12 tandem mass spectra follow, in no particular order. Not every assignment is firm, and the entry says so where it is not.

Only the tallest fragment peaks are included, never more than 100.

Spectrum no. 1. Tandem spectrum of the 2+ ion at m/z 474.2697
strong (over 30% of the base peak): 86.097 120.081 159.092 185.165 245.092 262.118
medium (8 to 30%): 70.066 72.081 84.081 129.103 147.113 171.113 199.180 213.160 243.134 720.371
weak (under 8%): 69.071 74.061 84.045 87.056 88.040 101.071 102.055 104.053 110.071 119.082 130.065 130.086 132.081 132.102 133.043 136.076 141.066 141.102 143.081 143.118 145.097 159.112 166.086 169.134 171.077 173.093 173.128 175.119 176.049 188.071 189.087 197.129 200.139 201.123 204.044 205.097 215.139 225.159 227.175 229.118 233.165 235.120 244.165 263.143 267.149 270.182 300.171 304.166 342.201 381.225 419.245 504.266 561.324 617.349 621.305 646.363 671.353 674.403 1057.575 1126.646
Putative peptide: no reliable match

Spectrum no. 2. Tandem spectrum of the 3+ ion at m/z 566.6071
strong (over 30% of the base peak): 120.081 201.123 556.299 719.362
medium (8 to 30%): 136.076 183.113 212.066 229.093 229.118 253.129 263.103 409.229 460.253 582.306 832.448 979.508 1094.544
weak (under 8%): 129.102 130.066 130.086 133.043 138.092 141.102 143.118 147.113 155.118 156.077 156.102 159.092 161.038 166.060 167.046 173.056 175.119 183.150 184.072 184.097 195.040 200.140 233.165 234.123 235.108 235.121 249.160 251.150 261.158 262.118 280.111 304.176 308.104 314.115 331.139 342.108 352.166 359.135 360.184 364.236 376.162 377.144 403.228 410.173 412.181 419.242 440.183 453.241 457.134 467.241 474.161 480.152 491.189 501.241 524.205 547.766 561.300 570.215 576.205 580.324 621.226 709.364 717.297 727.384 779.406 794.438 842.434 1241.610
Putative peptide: no peptide assigned

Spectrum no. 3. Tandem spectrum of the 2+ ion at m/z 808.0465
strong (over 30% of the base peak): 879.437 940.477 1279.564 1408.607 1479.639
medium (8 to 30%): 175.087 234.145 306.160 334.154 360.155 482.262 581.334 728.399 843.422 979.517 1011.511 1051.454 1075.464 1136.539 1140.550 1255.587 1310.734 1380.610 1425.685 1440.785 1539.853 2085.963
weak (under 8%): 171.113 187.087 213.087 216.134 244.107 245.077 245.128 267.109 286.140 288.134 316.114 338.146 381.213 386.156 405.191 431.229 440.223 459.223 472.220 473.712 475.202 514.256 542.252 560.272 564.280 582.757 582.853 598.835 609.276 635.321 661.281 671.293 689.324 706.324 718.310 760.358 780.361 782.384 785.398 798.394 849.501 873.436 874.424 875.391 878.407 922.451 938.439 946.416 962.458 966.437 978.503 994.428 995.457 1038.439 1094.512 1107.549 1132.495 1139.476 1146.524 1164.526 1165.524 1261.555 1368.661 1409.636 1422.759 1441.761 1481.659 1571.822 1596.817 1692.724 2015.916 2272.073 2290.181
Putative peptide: unknown

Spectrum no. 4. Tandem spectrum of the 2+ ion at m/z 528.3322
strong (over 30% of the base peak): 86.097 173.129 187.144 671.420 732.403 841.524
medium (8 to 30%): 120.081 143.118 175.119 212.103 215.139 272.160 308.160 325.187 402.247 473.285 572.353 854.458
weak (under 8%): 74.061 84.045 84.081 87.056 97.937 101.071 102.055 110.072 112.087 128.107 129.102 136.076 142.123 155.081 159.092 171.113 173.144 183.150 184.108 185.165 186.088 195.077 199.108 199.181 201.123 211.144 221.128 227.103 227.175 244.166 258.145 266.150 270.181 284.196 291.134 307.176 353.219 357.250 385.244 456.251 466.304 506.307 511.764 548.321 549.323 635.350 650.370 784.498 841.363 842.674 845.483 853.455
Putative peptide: no confident match

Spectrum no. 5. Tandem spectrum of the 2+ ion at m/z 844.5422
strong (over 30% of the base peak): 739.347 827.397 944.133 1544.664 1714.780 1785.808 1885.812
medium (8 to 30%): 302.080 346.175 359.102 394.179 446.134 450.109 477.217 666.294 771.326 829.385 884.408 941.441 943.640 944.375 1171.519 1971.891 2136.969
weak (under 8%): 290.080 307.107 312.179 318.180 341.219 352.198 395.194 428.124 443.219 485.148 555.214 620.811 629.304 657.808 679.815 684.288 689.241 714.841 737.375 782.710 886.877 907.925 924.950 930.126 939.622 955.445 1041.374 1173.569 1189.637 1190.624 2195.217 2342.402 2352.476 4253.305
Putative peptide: unassigned

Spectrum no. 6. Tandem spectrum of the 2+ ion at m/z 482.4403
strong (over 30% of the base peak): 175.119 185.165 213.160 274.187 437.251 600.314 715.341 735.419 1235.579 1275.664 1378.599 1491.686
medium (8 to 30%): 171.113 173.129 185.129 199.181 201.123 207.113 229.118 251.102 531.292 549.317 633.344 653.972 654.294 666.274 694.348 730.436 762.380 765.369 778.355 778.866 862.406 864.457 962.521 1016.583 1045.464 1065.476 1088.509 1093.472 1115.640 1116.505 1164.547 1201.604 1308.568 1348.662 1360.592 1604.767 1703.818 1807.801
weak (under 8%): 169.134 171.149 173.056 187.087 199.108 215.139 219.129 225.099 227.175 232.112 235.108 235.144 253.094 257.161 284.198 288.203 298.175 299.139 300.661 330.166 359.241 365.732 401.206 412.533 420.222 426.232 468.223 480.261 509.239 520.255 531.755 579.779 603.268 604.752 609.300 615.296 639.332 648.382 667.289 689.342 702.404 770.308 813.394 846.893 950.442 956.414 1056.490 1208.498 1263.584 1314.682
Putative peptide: none found

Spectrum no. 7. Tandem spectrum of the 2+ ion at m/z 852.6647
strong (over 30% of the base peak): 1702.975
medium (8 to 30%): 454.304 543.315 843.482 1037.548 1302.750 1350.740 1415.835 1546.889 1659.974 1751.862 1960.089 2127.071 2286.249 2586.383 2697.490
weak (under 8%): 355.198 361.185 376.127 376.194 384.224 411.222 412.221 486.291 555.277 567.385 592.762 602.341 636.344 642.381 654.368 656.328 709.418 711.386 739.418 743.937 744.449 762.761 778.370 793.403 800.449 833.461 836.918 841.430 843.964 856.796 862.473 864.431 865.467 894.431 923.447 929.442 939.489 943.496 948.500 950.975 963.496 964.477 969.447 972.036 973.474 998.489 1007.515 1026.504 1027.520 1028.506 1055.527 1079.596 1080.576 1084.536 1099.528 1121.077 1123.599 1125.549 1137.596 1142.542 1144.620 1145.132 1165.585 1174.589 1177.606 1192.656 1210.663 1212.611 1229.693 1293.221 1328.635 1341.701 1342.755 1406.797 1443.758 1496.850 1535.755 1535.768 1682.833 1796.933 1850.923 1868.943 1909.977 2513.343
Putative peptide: no peptide assigned

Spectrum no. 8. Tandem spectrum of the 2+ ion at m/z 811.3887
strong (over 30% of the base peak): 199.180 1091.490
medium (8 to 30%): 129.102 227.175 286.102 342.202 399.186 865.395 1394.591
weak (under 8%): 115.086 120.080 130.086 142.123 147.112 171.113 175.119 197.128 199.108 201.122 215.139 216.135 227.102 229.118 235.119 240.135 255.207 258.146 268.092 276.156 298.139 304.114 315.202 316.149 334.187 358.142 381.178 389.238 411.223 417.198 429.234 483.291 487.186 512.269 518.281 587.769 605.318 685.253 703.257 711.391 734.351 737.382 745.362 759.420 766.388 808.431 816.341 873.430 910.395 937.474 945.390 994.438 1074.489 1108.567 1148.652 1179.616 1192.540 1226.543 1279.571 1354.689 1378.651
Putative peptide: unknown

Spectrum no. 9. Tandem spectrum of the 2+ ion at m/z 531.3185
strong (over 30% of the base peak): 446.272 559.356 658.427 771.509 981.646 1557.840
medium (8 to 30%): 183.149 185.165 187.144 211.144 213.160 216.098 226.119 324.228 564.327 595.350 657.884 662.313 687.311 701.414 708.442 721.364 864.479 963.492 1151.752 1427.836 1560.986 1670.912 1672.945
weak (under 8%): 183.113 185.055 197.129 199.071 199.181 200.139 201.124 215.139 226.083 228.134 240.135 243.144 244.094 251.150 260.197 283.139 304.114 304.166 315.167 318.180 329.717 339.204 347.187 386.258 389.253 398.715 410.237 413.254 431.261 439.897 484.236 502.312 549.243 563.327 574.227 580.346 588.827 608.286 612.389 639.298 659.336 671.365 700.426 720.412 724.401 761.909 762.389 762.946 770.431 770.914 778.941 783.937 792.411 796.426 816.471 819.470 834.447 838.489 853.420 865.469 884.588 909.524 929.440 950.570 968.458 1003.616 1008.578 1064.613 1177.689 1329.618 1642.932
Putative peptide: no reliable match

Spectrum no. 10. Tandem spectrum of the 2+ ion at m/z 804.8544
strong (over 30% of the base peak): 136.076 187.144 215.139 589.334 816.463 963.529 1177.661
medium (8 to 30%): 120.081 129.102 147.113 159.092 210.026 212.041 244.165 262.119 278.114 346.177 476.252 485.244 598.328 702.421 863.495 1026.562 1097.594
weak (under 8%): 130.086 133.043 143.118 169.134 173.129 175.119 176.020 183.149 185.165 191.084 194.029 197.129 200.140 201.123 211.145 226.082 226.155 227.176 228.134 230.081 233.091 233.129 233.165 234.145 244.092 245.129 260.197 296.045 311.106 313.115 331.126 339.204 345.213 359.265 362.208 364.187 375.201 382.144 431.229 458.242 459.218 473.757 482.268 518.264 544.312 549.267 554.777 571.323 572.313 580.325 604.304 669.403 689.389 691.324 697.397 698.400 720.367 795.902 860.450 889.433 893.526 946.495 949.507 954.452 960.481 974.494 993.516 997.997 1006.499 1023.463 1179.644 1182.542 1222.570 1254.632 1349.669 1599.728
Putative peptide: unassigned

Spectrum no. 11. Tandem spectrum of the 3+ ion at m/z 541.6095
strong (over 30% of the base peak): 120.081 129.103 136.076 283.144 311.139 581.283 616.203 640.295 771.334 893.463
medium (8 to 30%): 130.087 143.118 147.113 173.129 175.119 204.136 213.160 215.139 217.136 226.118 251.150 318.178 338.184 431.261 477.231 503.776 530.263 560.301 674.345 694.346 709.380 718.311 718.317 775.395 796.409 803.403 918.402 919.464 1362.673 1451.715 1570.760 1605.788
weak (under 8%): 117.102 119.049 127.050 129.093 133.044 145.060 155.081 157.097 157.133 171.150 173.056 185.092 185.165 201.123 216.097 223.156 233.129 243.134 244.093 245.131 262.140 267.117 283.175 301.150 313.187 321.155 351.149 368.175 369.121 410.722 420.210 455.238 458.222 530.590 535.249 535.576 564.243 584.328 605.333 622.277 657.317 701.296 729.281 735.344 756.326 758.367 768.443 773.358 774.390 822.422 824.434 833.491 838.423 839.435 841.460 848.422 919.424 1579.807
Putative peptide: no confident match

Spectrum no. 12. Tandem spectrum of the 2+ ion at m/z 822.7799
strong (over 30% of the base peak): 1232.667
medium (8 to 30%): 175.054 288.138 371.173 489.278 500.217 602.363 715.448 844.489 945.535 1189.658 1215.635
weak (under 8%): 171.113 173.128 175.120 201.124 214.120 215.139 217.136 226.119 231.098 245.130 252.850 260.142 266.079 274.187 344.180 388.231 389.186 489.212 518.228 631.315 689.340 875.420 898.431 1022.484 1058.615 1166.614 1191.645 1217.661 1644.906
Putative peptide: not identified

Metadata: Sample: Nematostella vectensis. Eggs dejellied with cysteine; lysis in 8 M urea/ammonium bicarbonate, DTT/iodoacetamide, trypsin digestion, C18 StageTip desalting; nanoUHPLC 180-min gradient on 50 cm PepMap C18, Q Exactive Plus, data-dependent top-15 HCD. enzyme=trypsin. These are deconvoluted peaks, so an ion of higher charge, the precursor included, can appear at its 1+ m/z.